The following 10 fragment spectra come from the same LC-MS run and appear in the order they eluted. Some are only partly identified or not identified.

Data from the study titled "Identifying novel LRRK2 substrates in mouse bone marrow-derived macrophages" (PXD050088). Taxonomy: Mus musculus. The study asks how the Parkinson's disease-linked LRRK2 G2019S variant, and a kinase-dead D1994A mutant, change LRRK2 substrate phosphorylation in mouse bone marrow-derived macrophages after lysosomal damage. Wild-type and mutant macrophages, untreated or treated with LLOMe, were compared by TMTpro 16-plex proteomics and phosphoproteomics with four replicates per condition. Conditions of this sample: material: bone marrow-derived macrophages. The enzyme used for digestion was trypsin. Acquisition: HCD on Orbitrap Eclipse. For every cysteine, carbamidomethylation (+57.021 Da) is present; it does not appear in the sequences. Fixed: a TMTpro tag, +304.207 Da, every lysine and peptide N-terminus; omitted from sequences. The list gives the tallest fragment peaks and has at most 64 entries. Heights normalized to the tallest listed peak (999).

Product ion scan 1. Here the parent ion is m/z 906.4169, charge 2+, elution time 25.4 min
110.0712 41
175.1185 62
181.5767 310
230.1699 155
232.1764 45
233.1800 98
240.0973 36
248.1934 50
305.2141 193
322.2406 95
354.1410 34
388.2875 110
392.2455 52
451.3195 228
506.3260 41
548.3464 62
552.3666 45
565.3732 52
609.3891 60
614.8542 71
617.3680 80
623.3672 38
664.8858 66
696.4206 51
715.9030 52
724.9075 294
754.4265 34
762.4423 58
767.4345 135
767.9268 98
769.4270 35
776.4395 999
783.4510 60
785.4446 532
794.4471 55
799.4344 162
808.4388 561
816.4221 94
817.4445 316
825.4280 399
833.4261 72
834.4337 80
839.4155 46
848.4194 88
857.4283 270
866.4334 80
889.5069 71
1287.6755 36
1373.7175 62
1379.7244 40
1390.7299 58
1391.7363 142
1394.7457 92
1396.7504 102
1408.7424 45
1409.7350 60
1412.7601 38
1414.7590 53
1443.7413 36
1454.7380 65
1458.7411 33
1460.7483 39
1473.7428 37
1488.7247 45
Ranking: {"SRS[+79.9663]M[+15.9949]S[+79.9663]SSGTK": "very likely, 85%", "another sequence or form": "long shot, 15%"}
Elemental formula: C54[13C]14H122N16[15N]4O30P2S; Matched intensity: 14%; Backbone bonds with an ion: 7 of 9; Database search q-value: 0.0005
Ion assignments:
m/z 857.4283: parent-H3PO4++
m/z 451.3195: y1
m/z 305.2141: cleaved tag
m/z 617.3680: b3-H3PO4
m/z 548.3464: b2
m/z 609.3891: y3
m/z 783.4510: y5
m/z 392.2455: b1
m/z 696.4206: y4
m/z 552.3666: y2

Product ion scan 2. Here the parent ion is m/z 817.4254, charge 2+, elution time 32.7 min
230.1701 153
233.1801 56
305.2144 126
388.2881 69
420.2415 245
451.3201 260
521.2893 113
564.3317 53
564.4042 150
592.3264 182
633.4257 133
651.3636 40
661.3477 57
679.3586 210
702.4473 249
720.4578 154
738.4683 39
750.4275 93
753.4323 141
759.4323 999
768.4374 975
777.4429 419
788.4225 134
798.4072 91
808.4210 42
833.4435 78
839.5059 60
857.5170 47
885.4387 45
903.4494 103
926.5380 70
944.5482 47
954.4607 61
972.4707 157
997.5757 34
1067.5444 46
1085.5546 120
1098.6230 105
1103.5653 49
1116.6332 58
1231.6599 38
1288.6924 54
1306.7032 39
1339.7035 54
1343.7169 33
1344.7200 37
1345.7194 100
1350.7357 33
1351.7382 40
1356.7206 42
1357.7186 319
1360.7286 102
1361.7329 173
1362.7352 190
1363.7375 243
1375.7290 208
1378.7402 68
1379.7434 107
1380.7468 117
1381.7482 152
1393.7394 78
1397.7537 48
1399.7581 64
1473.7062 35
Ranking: {"DTASHSS[+79.9663]LK": "near certain, 99%"}
Elemental formula: C54[13C]14H115N14[15N]4O25P; Matched intensity: 39%; Backbone bonds with an ion: 7 of 8
Ion assignments:
m/z 768.4374: parent-H3PO4++
m/z 451.3201: y1
m/z 420.2415: b1
m/z 679.3586: b4
m/z 592.3264: b3
m/z 972.4707: b7-H3PO4
m/z 720.4578: y4-H3PO4
m/z 564.4042: y2
m/z 633.4257: y3-H3PO4
m/z 305.2144: cleaved tag
m/z 1085.5546: b8-H3PO4
m/z 521.2893: b2
m/z 903.4494: b6
m/z 798.4072: b5-H2O
m/z 1116.6332: y8-H3PO4
m/z 661.3477: b4-H2O
m/z 564.3317: a3
m/z 857.5170: y5-H3PO4
m/z 944.5482: y6-H3PO4
m/z 885.4387: b6-H2O
m/z 808.4210: parent-H2O++
m/z 651.3636: a4

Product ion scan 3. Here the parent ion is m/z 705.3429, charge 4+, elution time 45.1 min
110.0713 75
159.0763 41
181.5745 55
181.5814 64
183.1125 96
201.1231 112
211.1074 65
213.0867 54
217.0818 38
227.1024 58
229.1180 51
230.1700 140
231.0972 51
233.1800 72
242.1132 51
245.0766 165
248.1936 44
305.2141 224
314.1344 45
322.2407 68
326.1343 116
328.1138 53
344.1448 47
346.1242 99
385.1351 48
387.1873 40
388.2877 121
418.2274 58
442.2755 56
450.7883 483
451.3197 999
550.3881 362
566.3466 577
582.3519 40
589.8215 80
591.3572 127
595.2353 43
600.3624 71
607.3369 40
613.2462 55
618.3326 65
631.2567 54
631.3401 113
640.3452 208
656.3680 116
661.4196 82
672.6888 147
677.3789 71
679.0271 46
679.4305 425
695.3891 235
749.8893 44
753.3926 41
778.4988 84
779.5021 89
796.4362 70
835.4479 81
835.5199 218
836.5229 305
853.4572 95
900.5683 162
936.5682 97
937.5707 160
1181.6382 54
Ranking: {"RSRLT[+79.9663]PT[+79.9663]TPESSSTGTEDK": "toss-up, 55%", "RSRLT[+79.9663]PTT[+79.9663]PESSSTGTEDK": "long shot, 30%", "RS[+79.9663]RLTPT[+79.9663]TPESSSTGTEDK": "long shot, 10%", "RS[+79.9663]RLTPTT[+79.9663]PESSSTGTEDK": "long shot, 5%"}
These differ only in where the modification sits.
Ion assignments for the leading candidate:
m/z 451.3197: y1
m/z 566.3466: y2
m/z 450.7883: b5-H3PO4++
m/z 695.3891: y3
m/z 305.2141: cleaved tag
m/z 640.3452: b8-H3PO4++
m/z 900.5683: b5-H3PO4
m/z 346.1242: internal-TED
m/z 853.4572: y5
m/z 835.4479: y5-H2O
m/z 589.8215: b7-H3PO4++
m/z 677.3789: y3-H2O
m/z 796.4362: y4
m/z 418.2274: y5-H2O++
m/z 328.1138: internal-TED-H2O
m/z 314.1344: internal-PES
m/z 753.3926: b10-H3PO4++

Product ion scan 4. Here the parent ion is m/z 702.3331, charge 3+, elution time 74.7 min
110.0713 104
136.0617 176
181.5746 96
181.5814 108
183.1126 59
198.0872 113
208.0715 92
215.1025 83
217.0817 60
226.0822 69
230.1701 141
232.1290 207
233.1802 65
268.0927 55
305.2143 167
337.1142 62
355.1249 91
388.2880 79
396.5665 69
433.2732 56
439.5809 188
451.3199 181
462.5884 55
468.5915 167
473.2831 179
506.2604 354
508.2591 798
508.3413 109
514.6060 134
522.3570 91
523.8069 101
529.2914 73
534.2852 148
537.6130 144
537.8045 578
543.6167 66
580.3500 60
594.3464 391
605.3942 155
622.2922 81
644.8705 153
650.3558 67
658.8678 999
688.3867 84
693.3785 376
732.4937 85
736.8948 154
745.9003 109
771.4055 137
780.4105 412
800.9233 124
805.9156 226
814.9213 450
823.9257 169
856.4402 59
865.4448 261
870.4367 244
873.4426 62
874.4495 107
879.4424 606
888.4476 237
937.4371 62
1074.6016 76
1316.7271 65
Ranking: {"FRISHELES[+79.9663]SSSEVN": "very likely, 85%", "FRISHELESS[+79.9663]SSEVN": "long shot, 5%", "FRISHELESSS[+79.9663]SEVN": "long shot, 5%"}
These differ only in where the modification sits.
Elemental formula: C80[13C]7H139N22[15N]2O34P; Matched intensity: 39%; Backbone bonds with an ion: 5 of 14
Ion assignments for the leading candidate:
m/z 658.8678: b8++
m/z 537.8045: b6++
m/z 780.4105: b11-H3PO4++
m/z 594.3464: b7++
m/z 693.3785: b9-H3PO4++
m/z 888.4476: b13-H3PO4++
m/z 232.1290: y2
m/z 473.2831: b5++
m/z 823.9257: b12-H3PO4++
m/z 305.2143: cleaved tag
m/z 736.8948: b10-H3PO4++
m/z 110.0713: H immonium
m/z 215.1025: y2-NH3
m/z 1074.6016: b6
m/z 529.2914: b6-NH3++
m/z 650.3558: b8-NH3++
m/z 1316.7271: b8
m/z 937.4371: b13++

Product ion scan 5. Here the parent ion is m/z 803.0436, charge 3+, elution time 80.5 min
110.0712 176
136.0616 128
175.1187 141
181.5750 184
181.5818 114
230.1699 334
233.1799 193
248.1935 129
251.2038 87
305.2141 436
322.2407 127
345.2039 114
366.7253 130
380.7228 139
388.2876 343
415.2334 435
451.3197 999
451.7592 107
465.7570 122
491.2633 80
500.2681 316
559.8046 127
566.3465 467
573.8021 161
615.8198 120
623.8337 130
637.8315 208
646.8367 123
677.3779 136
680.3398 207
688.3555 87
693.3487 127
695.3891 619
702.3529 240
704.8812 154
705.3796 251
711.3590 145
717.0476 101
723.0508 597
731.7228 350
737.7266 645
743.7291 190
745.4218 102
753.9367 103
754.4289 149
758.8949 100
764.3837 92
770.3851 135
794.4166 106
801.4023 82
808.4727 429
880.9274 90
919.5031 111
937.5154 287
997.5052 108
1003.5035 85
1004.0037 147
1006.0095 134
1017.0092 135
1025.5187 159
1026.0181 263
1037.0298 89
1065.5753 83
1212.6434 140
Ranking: {"NRNAS[+79.9663]TS[+79.9663]FQELEDK": "very likely, 95%"}
Elemental formula: C83[13C]14H159N23[15N]4O39P2; Matched intensity: 35%; Backbone bonds with an ion: 9 of 13
Ion assignments:
m/z 451.3197: y1
m/z 695.3891: y3
m/z 566.3465: y2
m/z 305.2141: cleaved tag
m/z 415.2334: b5-H3PO4++
m/z 808.4727: y4
m/z 937.5154: y5
m/z 1212.6434: y7
m/z 380.7228: b4++
m/z 677.3779: y3-H2O
m/z 770.3851: parent-H3PO4+++
m/z 465.7570: b6-H3PO4++
m/z 345.2039: b3++
m/z 919.5031: y5-H2O
m/z 1065.5753: y6

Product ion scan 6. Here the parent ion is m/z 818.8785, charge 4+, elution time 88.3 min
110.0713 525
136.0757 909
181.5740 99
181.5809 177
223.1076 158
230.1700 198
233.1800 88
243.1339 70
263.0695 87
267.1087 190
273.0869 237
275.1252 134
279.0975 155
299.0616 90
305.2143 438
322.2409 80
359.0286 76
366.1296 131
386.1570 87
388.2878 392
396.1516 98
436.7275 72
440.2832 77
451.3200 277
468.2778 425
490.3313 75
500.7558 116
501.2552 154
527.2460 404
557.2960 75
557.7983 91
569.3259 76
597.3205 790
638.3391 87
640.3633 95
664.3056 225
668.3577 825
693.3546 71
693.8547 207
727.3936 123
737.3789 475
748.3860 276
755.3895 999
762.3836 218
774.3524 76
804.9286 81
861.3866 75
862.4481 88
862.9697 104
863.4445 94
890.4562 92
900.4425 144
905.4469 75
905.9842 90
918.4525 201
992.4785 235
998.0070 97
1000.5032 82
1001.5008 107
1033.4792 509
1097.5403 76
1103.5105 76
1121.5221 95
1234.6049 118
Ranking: {"YEASYDM[+15.9949]S[+79.9663]DSGKLESLQHHEEL": "likely, 80%", "YEASYDM[+15.9949]SDS[+79.9663]GKLESLQHHEEL": "long shot, 20%"}
These differ only in where the modification sits.
Ion assignments for the leading candidate:
m/z 755.3895: b4
m/z 136.0757: Y immonium
m/z 668.3577: b3
m/z 597.3205: b2
m/z 110.0713: H immonium
m/z 1033.4792: b6
m/z 737.3789: b4-H2O
m/z 305.2143: cleaved tag
m/z 468.2778: b1
m/z 527.2460: y4
m/z 992.4785: y8
m/z 664.3056: y5
m/z 918.4525: b5
m/z 267.1087: internal-HE
m/z 279.0975: internal-YD
m/z 900.4425: b5-H2O
m/z 275.1252: internal-HH
m/z 366.1296: internal-SYD
m/z 727.3936: a4
m/z 1234.6049: y10
m/z 396.1516: internal-HEE
m/z 998.0070: y15-H3PO4++
m/z 1121.5221: y9
m/z 640.3633: a3
m/z 890.4562: a5
m/z 905.9842: y13++
m/z 263.0695: internal-DM[+15.9949]
m/z 440.2832: a1
m/z 569.3259: a2
m/z 1103.5105: y9-H2O
m/z 774.3524: y6-H2O
m/z 905.4469: y7
m/z 490.3313: internal-GK
m/z 243.1339: y2-H2O

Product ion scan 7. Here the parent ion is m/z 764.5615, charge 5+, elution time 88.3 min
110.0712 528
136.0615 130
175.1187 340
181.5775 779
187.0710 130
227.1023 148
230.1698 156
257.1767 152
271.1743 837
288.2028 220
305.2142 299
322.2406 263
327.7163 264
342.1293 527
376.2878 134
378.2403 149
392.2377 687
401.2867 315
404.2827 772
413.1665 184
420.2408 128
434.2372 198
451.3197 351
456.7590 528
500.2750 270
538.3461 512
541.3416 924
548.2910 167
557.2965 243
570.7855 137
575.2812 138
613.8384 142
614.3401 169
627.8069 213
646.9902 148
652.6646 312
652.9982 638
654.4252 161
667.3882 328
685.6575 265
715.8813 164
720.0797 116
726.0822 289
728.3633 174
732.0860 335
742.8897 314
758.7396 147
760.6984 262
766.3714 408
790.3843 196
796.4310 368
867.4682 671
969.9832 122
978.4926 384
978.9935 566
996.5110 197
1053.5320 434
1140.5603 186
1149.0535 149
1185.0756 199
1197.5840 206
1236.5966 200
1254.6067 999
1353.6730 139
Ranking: {"VHLEESNLS[+79.9663]YREPDPEDAVGGSGEAEEHLIR": "very likely, 90%", "VHLEES[+79.9663]NLSYREPDPEDAVGGSGEAEEHLIR": "long shot, 5%"}
These differ only in where the modification sits.
Elemental formula: C153[13C]7H250N43[15N]2O61P; Matched intensity: 66%; Backbone bonds with an ion: 21 of 30; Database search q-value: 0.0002
Ion assignments for the leading candidate:
m/z 1254.6067: y12
m/z 541.3416: b2
m/z 271.1743: b2++
m/z 404.2827: b1
m/z 392.2377: b4++
m/z 867.4682: y7
m/z 110.0712: H immonium
m/z 456.7590: b5++
m/z 342.1293: internal-EPD
m/z 538.3461: y4
m/z 1053.5320: y9
m/z 978.4926: y8-H2O
m/z 796.4310: y6
m/z 175.1187: y1
m/z 667.3882: y5
m/z 401.2867: y3
m/z 305.2142: cleaved tag
m/z 500.2750: b6++
m/z 327.7163: b3++
m/z 557.2965: b7++
m/z 288.2028: y2
m/z 627.8069: y12++
m/z 1197.5840: y11
m/z 1236.5966: y12-H2O
m/z 434.2372: y7++
m/z 996.5110: y8
m/z 1140.5603: y10
m/z 413.1665: internal-PEDA
m/z 614.3401: b8++ isotope
m/z 548.2910: b7-H2O++
m/z 654.4252: b3
m/z 1149.0535: b17-H3PO4++
m/z 227.1023: internal-EP
m/z 613.8384: b8++
m/z 1353.6730: y13
m/z 570.7855: y10++
m/z 376.2878: a1
m/z 187.0710: internal-DA

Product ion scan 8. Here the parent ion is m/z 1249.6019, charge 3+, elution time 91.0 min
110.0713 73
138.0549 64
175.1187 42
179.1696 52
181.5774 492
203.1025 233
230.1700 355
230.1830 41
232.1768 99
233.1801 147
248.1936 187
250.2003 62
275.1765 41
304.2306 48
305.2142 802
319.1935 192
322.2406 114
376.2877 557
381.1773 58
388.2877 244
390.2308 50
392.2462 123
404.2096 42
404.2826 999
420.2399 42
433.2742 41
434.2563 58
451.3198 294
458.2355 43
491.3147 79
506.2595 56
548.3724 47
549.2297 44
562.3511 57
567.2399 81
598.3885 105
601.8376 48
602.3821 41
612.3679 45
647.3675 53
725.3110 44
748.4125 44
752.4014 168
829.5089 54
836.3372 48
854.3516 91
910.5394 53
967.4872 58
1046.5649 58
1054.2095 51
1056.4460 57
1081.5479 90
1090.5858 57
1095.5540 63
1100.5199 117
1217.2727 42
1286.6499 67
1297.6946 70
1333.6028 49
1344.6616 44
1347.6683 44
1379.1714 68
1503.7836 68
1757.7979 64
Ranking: {"VPTTVEDRVSDCTPAVEKPVSDADAS[+79.9663]EPS": "toss-up, 60%", "VPTTVEDRVSDCTPAVEKPVS[+79.9663]DADASEPS": "long shot, 25%", "VPTTVEDRVSDCT[+79.9663]PAVEKPVSDADASEPS": "long shot, 5%"}
These differ only in where the modification sits.
Ion assignments for the leading candidate:
m/z 404.2826: b1
m/z 305.2142: cleaved tag
m/z 376.2877: a1
m/z 203.1025: y2
m/z 752.4014: b11++
m/z 1503.7836: b11
m/z 1046.5649: b7
m/z 1056.4460: y11-H3PO4
m/z 829.5089: internal-PAVEK
m/z 601.8376: b8++
m/z 458.2355: internal-DRVS
m/z 602.3821: b3

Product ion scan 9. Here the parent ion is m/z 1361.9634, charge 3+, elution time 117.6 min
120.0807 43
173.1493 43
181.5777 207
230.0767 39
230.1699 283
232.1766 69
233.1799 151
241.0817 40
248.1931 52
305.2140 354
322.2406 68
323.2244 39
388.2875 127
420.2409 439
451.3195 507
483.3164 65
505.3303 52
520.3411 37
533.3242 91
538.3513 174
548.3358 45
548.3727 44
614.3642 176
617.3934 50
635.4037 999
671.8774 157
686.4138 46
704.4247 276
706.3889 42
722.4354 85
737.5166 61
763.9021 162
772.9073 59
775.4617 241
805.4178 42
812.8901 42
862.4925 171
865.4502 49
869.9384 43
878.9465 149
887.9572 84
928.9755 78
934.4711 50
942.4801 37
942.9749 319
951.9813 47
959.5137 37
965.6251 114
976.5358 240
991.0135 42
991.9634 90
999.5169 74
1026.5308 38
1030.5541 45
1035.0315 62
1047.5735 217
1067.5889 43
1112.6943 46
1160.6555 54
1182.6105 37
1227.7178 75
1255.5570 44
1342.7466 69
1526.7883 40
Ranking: {"DIKFDDS[+79.9663]DTEQIAEEGDDNLANSAS[+79.9663]PSK": "very likely, 90%", "DIKFDDS[+79.9663]DTEQIAEEGDDNLANS[+79.9663]ASPSK": "long shot, 5%"}
These differ only in where the modification sits.
Elemental formula: C147[13C]21H268N36[15N]6O70P2; Matched intensity: 73%; Backbone bonds with an ion: 11 of 27
Ion assignments for the leading candidate:
m/z 635.4037: y3
m/z 451.3195: y1
m/z 420.2409: b1
m/z 305.2140: cleaved tag
m/z 942.9749: b11-H3PO4++
m/z 704.4247: y4-H3PO4
m/z 775.4617: y5-H3PO4
m/z 976.5358: y7-H3PO4
m/z 1047.5735: y8-H3PO4
m/z 614.3642: b5++
m/z 538.3513: y2
m/z 862.4925: y6-H3PO4
m/z 763.9021: b8-H3PO4++
m/z 671.8774: b6++
m/z 878.9465: b10-H3PO4++
m/z 965.6251: b3
m/z 533.3242: b2
m/z 991.9634: b11++
m/z 1227.7178: b5
m/z 999.5169: b12-H3PO4++
m/z 1342.7466: b6
m/z 483.3164: b3++
m/z 1035.0315: b13-H3PO4++
m/z 1160.6555: y9-H3PO4
m/z 505.3303: a2
m/z 617.3934: y3-H2O
m/z 1112.6943: b4
m/z 548.3358: b4-NH3++
m/z 120.0807: F immonium
m/z 706.3889: b7-H3PO4++
m/z 812.8901: b8++
m/z 1526.7883: b8-H3PO4
m/z 230.0767: internal-DN
m/z 520.3411: y2-H2O

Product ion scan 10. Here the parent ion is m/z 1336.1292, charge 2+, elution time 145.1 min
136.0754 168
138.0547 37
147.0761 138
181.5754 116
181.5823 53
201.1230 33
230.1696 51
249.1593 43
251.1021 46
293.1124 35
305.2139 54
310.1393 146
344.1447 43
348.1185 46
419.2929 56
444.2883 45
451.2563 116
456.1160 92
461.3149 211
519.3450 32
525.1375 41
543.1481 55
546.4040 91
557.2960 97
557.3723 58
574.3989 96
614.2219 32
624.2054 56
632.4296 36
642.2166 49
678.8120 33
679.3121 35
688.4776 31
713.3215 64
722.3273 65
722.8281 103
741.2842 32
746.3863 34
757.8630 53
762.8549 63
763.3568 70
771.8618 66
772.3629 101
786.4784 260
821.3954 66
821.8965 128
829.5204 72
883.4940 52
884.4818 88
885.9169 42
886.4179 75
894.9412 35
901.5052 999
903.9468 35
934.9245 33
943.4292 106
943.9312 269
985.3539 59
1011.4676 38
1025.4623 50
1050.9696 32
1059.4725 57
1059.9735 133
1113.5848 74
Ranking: {"RIPDDPDY[+79.9663]SVVEDYSLLYQ": "near certain, 98%"}
Elemental formula: C111[13C]7H177N24[15N]2O42P; Matched intensity: 71%; Backbone bonds with an ion: 12 of 18; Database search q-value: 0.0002
Ion assignments:
m/z 901.5052: b5
m/z 786.4784: b4
m/z 461.3149: b1
m/z 136.0754: Y immonium
m/z 310.1393: y2
m/z 147.0761: y1
m/z 1059.9735: b15-NH3++
m/z 821.8965: b11++ isotope
m/z 943.4292: b13++
m/z 722.8281: b9++ isotope
m/z 772.3629: b10++ isotope
m/z 574.3989: b2
m/z 456.1160: internal-PDY[+79.9663]
m/z 546.4040: a2
m/z 884.4818: b5-NH3
m/z 886.4179: b12++ isotope
m/z 1113.5848: b7
m/z 763.3568: b10-H2O++ isotope
m/z 771.8618: b10++
m/z 821.3954: b11++
m/z 722.3273: b9++
m/z 713.3215: b9-H2O++
m/z 762.8549: b10-H2O++
m/z 557.3723: b2-NH3
m/z 1059.4725: b15-H2O++
m/z 543.1481: internal-PDY[+79.9663]S
m/z 305.2139: cleaved tag
m/z 883.4940: b5-H2O
m/z 642.2166: internal-PDY[+79.9663]SV
m/z 251.1021: internal-YS
m/z 344.1447: internal-VED
m/z 885.9169: b12++
m/z 293.1124: y2-NH3
m/z 934.9245: b13-NH3++
m/z 201.1230: internal-SL
m/z 741.2842: internal-PDY[+79.9663]SVV